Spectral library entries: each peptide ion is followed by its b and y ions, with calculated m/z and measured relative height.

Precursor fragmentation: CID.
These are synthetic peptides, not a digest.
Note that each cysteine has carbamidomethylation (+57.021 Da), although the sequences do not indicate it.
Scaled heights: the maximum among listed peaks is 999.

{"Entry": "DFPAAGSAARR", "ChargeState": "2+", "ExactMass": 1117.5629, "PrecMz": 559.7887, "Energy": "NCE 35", "mz_array": [175.119, 263.103, 280.667, 309.178, 331.220, 344.696, 360.155, 380.215, 402.257, 431.193, 472.733, 473.294, 502.230, 559.251, 560.326, 617.348, 646.283, 688.385, 717.320, 759.422, 788.357, 856.475, 944.458, 1003.543], "intensity_array": [927, 226, 81, 231, 72, 466, 325, 374, 263, 260, 323, 330, 984, 1, 18, 843, 236, 489, 214, 462, 67, 355, 999, 6], "ann": ["y1", "b2", "y5^2", "y6^2", "y2", "y7^2", "b3", "y8^2", "y3", "b4", "b10^2", "y4", "b5", "b6", "y5", "y6", "b7", "y7", "b8", "y8", "b9", "y9", "b10", "y10"]}

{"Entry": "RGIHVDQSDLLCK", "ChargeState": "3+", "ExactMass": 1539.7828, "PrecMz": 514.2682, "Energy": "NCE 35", "mz_array": [147.113, 154.075, 210.617, 214.130, 232.640, 267.159, 282.174, 307.143, 327.214, 339.688, 368.189, 403.717, 420.228, 432.218, 447.233, 464.273, 489.732, 504.746, 533.312, 539.266, 561.289, 563.341, 607.795, 617.831, 648.339, 664.337, 678.368, 692.848, 697.846, 735.371, 806.427, 863.429, 893.459, 978.456, 1008.486, 1077.525, 1121.570, 1234.654, 1384.689], "intensity_array": [11, 2, 9, 18, 270, 5, 189, 243, 154, 925, 18, 407, 157, 40, 183, 999, 79, 772, 282, 96, 469, 139, 48, 189, 251, 16, 169, 25, 128, 466, 35, 341, 6, 455, 36, 59, 46, 40, 1], "ann": ["y1", "y2^2", "y3^2", "b2", "b4^2", "y4^2", "b5^2", "y2", "b3", "b6^2", "y6^2", "b7^2", "y3", "y7^2", "b8^2", "b4", "y8^2", "b9^2", "y4", "y9^2", "b10^2", "b5", "y10^2", "b11^2", "y5", "y11^2", "b6", "y12^2", "b12^2", "y6", "b7", "y7", "b8", "y8", "b9", "y9", "b10", "b11", "y12"]}

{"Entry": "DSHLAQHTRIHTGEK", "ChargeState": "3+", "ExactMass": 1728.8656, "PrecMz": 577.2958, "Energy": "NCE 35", "mz_array": [167.092, 170.566, 203.066, 227.108, 276.155, 286.145, 333.177, 340.125, 395.186, 420.738, 434.225, 453.209, 471.262, 524.246, 539.791, 571.283, 580.302, 603.821, 639.339, 648.831, 652.305, 684.367, 695.881, 727.866, 764.411, 789.364, 792.387, 840.469, 890.411, 941.516, 1046.513, 1078.575, 1159.597, 1206.634, 1277.671], "intensity_array": [1, 1, 8, 1, 31, 4, 17, 214, 10, 10, 60, 143, 61, 99, 167, 750, 1, 68, 630, 62, 27, 21, 999, 81, 148, 20, 377, 9, 10, 5, 1, 4, 8, 1, 1], "ann": ["y3^2", "b3^2", "b2", "b4^2", "y2", "y5^2", "y3", "b3", "b7^2", "y7^2", "y4", "b4", "y8^2", "b5", "y9^2", "y5", "b10^2", "y10^2", "y11^2", "b11^2", "b6", "y6", "y12^2", "b13^2", "y13^2", "b7", "b14^2", "y7", "b8", "y8", "b9", "y9", "b10", "y10", "y11"]}

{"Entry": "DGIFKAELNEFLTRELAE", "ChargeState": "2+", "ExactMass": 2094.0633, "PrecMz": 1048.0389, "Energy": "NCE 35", "mz_array": [332.182, 433.208, 461.224, 554.288, 559.280, 561.303, 611.309, 617.325, 632.340, 689.356, 718.373, 732.372, 739.880, 761.383, 817.930, 831.457, 831.938, 874.467, 882.452, 905.473, 938.994, 962.015, 974.512, 978.525, 988.510, 990.525, 1107.568, 1117.552, 1221.611, 1264.621, 1334.695, 1377.705, 1463.738, 1478.753, 1534.775, 1634.854, 1662.870, 1763.896, 1809.938, 1876.980, 1948.017], "intensity_array": [3, 69, 24, 22, 15, 73, 15, 199, 204, 35, 364, 42, 53, 162, 180, 564, 564, 246, 536, 311, 596, 72, 807, 339, 90, 999, 213, 117, 545, 84, 414, 134, 457, 74, 731, 34, 126, 7, 41, 4, 1], "ann": ["y3", "b4", "y4", "y9^2", "b10^2", "b5", "y10^2", "y5", "b6", "b12^2", "y6", "y12^2", "b13^2", "b7", "b14^2", "y7", "y14^2", "b8", "b15^2", "y15^2", "b16^2", "y16^2", "b17^2", "y8", "b9", "y17^2", "y9", "b10", "y10", "b11", "y11", "b12", "y12", "b13", "y13", "b14", "y14", "b15", "y15", "b16", "b17"]}

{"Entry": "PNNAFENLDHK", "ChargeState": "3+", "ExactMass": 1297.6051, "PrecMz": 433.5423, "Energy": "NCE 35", "mz_array": [142.589, 147.113, 200.103, 212.103, 256.645, 284.172, 313.666, 326.146, 378.188, 397.183, 399.199, 451.722, 487.241, 512.283, 544.251, 544.262, 576.757, 601.283, 626.326, 673.294, 755.368, 787.337, 900.421, 902.437, 973.474, 1015.448], "intensity_array": [15, 37, 40, 152, 60, 221, 495, 132, 88, 999, 492, 159, 145, 277, 942, 942, 190, 1, 566, 273, 225, 148, 4, 38, 17, 42], "ann": ["y2^2", "y1", "y3^2", "b2", "y4^2", "y2", "y5^2", "b3", "y6^2", "b4", "y3", "y7^2", "y8^2", "y4", "b5", "y9^2", "b10^2", "y10^2", "y5", "b6", "y6", "b7", "b8", "y7", "y8", "b9"]}

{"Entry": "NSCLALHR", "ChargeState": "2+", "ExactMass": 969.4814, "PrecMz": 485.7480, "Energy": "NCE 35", "mz_array": [175.119, 202.082, 305.195, 312.178, 362.113, 385.211, 425.262, 428.727, 475.197, 496.299, 546.234, 609.383, 659.318, 769.414, 796.377, 856.446], "intensity_array": [278, 145, 19, 487, 309, 680, 821, 874, 92, 999, 166, 596, 125, 650, 331, 35], "ann": ["y1", "b2", "y5^2", "y2", "b3", "y6^2", "y3", "y7^2", "b4", "y4", "b5", "y5", "b6", "y6", "b7", "y7"]}

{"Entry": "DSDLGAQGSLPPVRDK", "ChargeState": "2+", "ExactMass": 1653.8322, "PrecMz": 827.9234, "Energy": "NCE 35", "mz_array": [262.140, 318.093, 418.241, 431.177, 456.269, 488.199, 517.309, 548.809, 559.236, 584.328, 612.838, 614.362, 669.380, 687.294, 697.357, 711.415, 744.316, 754.871, 770.410, 831.348, 911.531, 944.432, 968.552, 1041.485, 1096.611, 1138.537, 1167.648, 1224.670, 1237.606, 1337.754, 1393.707, 1452.781, 1508.734], "intensity_array": [15, 20, 37, 13, 4, 13, 7, 15, 51, 33, 72, 88, 366, 36, 15, 999, 34, 21, 315, 3, 81, 97, 208, 12, 89, 1, 27, 91, 8, 6, 22, 1, 55], "ann": ["y2", "b3", "y3", "b4", "y8^2", "b5", "y4", "y10^2", "b6", "y11^2", "y12^2", "y5", "y13^2", "b7", "b14^2", "y6", "b8", "b15^2", "y15^2", "b9", "y8", "b10", "y9", "b11", "y10", "b12", "y11", "y12", "b13", "y13", "b14", "y14", "b15"]}

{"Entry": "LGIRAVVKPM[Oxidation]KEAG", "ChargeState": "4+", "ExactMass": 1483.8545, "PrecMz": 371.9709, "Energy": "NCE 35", "mz_array": [147.076, 171.113, 220.653, 256.171, 259.471, 276.119, 276.128, 279.860, 284.197, 292.493, 305.705, 312.211, 324.655, 325.516, 349.195, 355.240, 361.223, 388.702, 401.229, 403.922, 404.214, 419.287, 438.236, 438.924, 457.931, 467.813, 470.615, 487.771, 511.335, 523.289, 541.331, 551.249, 601.340, 605.379, 610.404, 648.302, 669.900, 709.472, 776.397], "intensity_array": [1, 10, 1, 1, 1, 1, 1, 1, 1, 3, 2, 1, 9, 1, 1, 1, 1, 1, 12, 1, 1, 1, 12, 197, 999, 1, 2, 2, 1, 4, 1, 1, 1, 1, 1, 5, 1, 1, 1], "ann": ["y2", "b2", "b4^2", "b5^2", "y7^3", "y3", "y5^2", "b8^3", "b3", "y8^3", "b6^2", "b9^3", "y6^2", "y9^3", "y10^3", "b7^2", "b10^3", "y7^2", "y11^3", "b11^3", "y4", "b8^2", "y8^2", "y12^3", "y13^3", "b9^2", "b13^3", "y9^2", "b5", "y10^2", "b10^2", "y5", "y11^2", "b11^2", "b6", "y6", "b12^2", "b7", "y7"]}

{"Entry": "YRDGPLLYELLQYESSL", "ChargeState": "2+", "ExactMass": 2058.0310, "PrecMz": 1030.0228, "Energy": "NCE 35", "mz_array": [306.166, 320.172, 435.199, 435.209, 489.756, 492.220, 554.277, 589.273, 598.272, 702.357, 726.330, 731.390, 815.441, 839.415, 877.443, 920.959, 948.491, 952.499, 964.475, 978.504, 1081.541, 1107.547, 1220.631, 1244.604, 1333.715, 1357.689, 1461.774, 1470.773, 1567.825, 1624.837, 1624.847, 1739.874, 1753.880, 1840.912, 1895.975], "intensity_array": [14, 23, 145, 145, 16, 60, 17, 31, 444, 193, 347, 159, 792, 302, 535, 611, 58, 211, 819, 538, 178, 382, 513, 300, 999, 119, 994, 7, 22, 457, 457, 48, 86, 6, 2], "ann": ["y3", "b2", "b3", "y4", "b8^2", "b4", "b9^2", "b5", "y5", "b6", "y6", "b12^2", "b7", "y7", "b14^2", "b15^2", "y16^2", "y8", "b16^2", "b8", "y9", "b9", "b10", "y10", "b11", "y11", "b12", "y12", "y13", "b13", "y14", "y15", "b14", "b15", "y16"]}

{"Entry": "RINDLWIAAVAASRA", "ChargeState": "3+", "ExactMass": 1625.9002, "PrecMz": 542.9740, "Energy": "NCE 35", "mz_array": [159.092, 167.098, 238.135, 246.156, 250.135, 270.192, 287.669, 323.188, 333.188, 384.235, 399.716, 404.225, 415.248, 456.259, 475.262, 491.777, 527.296, 564.830, 574.331, 576.830, 612.346, 612.348, 622.343, 645.368, 647.867, 679.365, 691.383, 716.405, 769.434, 798.426, 829.489, 911.510, 982.547, 1015.568, 1053.584, 1152.652], "intensity_array": [14, 3, 2, 123, 2, 29, 7, 14, 134, 24, 18, 225, 17, 109, 201, 188, 301, 5, 62, 458, 425, 425, 9, 61, 493, 15, 531, 27, 999, 28, 11, 18, 9, 2, 20, 1], "ann": ["W immonium", "y3^2", "y5^2", "y2", "b4^2", "b2", "y6^2", "y7^2", "y3", "b3", "b6^2", "y4", "y9^2", "b7^2", "y5", "b8^2", "b9^2", "y11^2", "y6", "b10^2", "b5", "b11^2", "y12^2", "y7", "b12^2", "y13^2", "b13^2", "y8", "b14^2", "b6", "y9", "b7", "b8", "y10", "b9", "b10"]}

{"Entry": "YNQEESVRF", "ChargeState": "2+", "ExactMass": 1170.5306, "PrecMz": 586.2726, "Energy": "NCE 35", "mz_array": [166.086, 278.114, 319.169, 322.187, 406.172, 421.256, 447.719, 503.733, 504.741, 508.288, 535.215, 637.330, 664.257, 751.289, 766.373, 850.358, 894.432, 1006.459, 1008.474], "intensity_array": [12, 468, 8, 591, 204, 282, 290, 831, 212, 738, 281, 744, 197, 33, 880, 64, 999, 78, 84], "ann": ["y1", "b2", "y5^2", "y2", "b3", "y3", "y7^2", "b8^2", "y8^2", "y4", "b4", "y5", "b5", "b6", "y6", "b7", "y7", "b8", "y8"]}

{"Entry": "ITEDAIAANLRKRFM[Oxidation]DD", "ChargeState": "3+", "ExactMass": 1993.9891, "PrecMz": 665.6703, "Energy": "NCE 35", "mz_array": [215.139, 249.072, 344.182, 350.142, 396.107, 414.189, 459.209, 492.240, 530.246, 543.176, 584.820, 605.803, 641.322, 643.330, 676.841, 699.277, 714.367, 733.383, 768.901, 785.404, 800.452, 826.415, 827.372, 873.970, 890.936, 899.447, 931.483, 941.460, 983.473, 1012.531, 1096.557, 1168.632], "intensity_array": [29, 4, 5, 2, 5, 3, 21, 6, 23, 8, 26, 19, 71, 89, 121, 5, 5, 189, 169, 9, 12, 288, 50, 14, 999, 5, 13, 442, 2, 6, 2, 1], "ann": ["b2", "y2", "b3", "y5^2", "y3", "y6^2", "b4", "y7^2", "b5", "y4", "b11^2", "y9^2", "y10^2", "b6", "y11^2", "y5", "b7", "y12^2", "y13^2", "b8", "b14^2", "y14^2", "y6", "b15^2", "y15^2", "b9", "b16^2", "y16^2", "y7", "b10", "y8", "b11"]}

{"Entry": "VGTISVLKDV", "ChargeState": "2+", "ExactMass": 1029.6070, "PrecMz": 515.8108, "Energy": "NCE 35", "mz_array": [157.097, 233.113, 258.145, 287.184, 330.700, 361.208, 371.229, 387.242, 437.766, 457.271, 458.261, 466.277, 474.292, 557.329, 573.361, 660.393, 670.413, 773.477, 798.508, 874.524, 913.535, 931.546], "intensity_array": [17, 350, 118, 1, 1, 388, 125, 7, 72, 416, 212, 32, 416, 97, 253, 999, 151, 171, 441, 101, 289, 108], "ann": ["b2", "y2", "b3", "y5^2", "y6^2", "y3", "b4", "y7^2", "y8^2", "b9^2", "b5", "y9^2", "y4", "b6", "y5", "y6", "b7", "y7", "b8", "y8", "b9", "y9"]}

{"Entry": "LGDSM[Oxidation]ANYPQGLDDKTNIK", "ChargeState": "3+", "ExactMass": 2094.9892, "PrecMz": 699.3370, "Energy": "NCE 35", "mz_array": [238.147, 260.197, 286.140, 302.195, 359.708, 373.172, 374.240, 417.222, 473.764, 475.287, 502.275, 520.207, 566.304, 591.244, 603.382, 614.830, 705.287, 718.409, 753.383, 788.902, 811.362, 833.436, 862.420, 868.351, 905.936, 918.907, 946.520, 963.449, 965.403, 975.449, 991.960, 1003.542, 1093.462, 1131.600, 1150.483, 1228.653, 1263.567, 1378.594, 1391.717, 1493.621, 1505.759], "intensity_array": [3, 18, 53, 34, 64, 44, 22, 47, 38, 54, 110, 55, 47, 50, 66, 999, 16, 61, 512, 934, 11, 159, 415, 92, 463, 29, 50, 369, 28, 46, 466, 117, 20, 14, 20, 75, 6, 16, 4, 6, 1], "ann": ["y4^2", "y2", "b3", "y5^2", "y6^2", "b4", "y3", "y7^2", "y8^2", "y4", "y9^2", "b5", "y10^2", "b6", "y5", "y11^2", "b7", "y6", "y13^2", "y14^2", "b15^2", "y7", "y15^2", "b8", "y16^2", "b17^2", "y8", "y17^2", "b9", "b18^2", "y18^2", "y9", "b10", "y10", "b11", "y11", "b12", "b13", "y12", "b14", "y13"]}